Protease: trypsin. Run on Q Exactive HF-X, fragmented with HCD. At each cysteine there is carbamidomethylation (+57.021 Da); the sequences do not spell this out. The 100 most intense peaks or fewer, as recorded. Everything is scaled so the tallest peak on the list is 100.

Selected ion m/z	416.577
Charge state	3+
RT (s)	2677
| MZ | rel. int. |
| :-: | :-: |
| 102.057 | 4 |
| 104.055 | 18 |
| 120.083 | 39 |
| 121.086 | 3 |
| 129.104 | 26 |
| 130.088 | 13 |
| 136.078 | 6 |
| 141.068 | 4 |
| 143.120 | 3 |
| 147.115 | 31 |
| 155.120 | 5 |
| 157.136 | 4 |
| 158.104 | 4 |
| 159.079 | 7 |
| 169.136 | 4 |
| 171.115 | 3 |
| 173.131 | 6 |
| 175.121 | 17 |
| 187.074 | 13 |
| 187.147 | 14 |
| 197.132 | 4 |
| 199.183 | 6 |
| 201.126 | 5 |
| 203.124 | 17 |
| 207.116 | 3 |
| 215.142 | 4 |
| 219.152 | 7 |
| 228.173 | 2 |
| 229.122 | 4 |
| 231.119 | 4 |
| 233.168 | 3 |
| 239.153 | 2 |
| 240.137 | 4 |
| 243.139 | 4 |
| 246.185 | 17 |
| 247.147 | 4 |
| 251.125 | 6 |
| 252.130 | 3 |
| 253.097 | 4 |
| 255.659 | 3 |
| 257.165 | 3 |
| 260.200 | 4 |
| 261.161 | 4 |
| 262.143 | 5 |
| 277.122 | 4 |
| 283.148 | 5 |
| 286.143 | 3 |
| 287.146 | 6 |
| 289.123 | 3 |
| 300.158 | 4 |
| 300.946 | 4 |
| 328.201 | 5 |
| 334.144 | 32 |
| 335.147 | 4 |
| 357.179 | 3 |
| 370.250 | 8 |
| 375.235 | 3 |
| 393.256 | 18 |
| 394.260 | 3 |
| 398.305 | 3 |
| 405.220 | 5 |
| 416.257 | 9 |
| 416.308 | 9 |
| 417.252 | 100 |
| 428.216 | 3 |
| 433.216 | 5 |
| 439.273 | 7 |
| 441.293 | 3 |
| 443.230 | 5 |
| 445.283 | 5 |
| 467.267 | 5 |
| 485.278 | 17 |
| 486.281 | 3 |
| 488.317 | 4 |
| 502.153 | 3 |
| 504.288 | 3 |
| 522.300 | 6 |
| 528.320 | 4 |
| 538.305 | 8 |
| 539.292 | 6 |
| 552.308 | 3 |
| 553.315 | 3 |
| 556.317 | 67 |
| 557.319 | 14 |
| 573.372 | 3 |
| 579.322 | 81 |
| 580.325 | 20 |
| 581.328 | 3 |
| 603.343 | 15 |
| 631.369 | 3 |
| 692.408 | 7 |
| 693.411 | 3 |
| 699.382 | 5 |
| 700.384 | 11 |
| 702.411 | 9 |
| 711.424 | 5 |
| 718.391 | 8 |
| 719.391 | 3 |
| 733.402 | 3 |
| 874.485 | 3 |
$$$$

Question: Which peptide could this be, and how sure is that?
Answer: KQIDALGEFVK 99%

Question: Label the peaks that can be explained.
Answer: imm. E = 102.057 | imm. F = 120.083 | imm. F 13C = 121.086 | y1-H2O = 129.104 | y1-NH3 = 130.088 | internal LG-CO = 143.120 | y1 = 147.115 | internal DA-CO = 159.079 | internal LG = 171.115 | internal DA = 187.074 | y3²⁺ = 197.132 | internal ID-CO = 201.126 | internal FV-CO = 219.152 | y2-H2O = 228.173 | internal ID = 229.122 | b2-H2O = 239.153 | b2-NH3 = 240.137 | y2 = 246.185 | internal FV = 247.147 | b2 = 257.165 | internal EF = 277.122 | internal IDA = 300.158 | internal GEF = 334.144 | internal GEF 13C = 335.147 | internal QID = 357.179 | b3 = 370.250 | y3 = 393.256 | y3 13C = 394.260 | internal GEFV = 433.216 | b4-H2O = 467.267 | b4 = 485.278 | b4 13C = 486.281 | y4-H2O = 504.288 | y4 = 522.300 | a5 = 528.320 | b5-H2O = 538.305 | b5-NH3 = 539.292 | b5 = 556.317 | b5 13C = 557.319 | y5 = 579.322 | y5 13C = 580.325 | y5 13C2 = 581.328 | y6 = 692.408 | y6 13C = 693.411